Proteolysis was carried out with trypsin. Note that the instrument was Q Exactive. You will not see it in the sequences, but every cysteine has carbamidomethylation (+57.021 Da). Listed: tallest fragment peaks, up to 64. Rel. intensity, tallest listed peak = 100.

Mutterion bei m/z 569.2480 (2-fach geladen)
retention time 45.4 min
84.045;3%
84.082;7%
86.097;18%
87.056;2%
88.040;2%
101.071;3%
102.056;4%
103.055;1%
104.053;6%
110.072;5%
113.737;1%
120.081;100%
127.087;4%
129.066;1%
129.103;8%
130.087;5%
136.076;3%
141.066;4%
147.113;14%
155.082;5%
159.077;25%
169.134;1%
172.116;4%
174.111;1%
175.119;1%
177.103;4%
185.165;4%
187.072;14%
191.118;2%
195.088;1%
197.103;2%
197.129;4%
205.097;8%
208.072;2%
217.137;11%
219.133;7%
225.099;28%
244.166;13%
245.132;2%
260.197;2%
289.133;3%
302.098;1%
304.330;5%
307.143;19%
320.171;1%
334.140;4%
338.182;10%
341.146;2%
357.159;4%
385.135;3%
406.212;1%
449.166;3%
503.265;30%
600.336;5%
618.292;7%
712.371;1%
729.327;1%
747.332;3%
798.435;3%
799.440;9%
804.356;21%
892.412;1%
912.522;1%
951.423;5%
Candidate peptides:
1) DAFGEDPVCK (99%)
Mods: only the fixed ones | Chemical formula: C48H72N12O18S | Backbone bonds with an ion: 8 of 9 | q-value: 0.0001
Annotation:
- F immonium, 120.081
- y4, 503.265
- a2, 159.077
- y7, 804.356
- y2, 307.143
- y1, 147.113
- b2, 187.072
- y1-H2O, 129.103
- internal-FG, 205.097
- K-NH3 immonium, 84.082
- y5, 618.292
- y8, 951.423
- y1-NH3, 130.087
- internal-FG-CO, 177.103
- internal-PVC, 357.159
- internal-PV, 197.129
- E immonium, 102.056
- b3, 334.140
- internal-FGED, 449.166
- E-H2O immonium, 84.045
- y2-H2O, 289.133
- y6, 747.332
- a1, 88.040
- internal-PV-CO, 169.134
- internal-GED, 302.098
- y3, 406.212
- y6-H2O, 729.327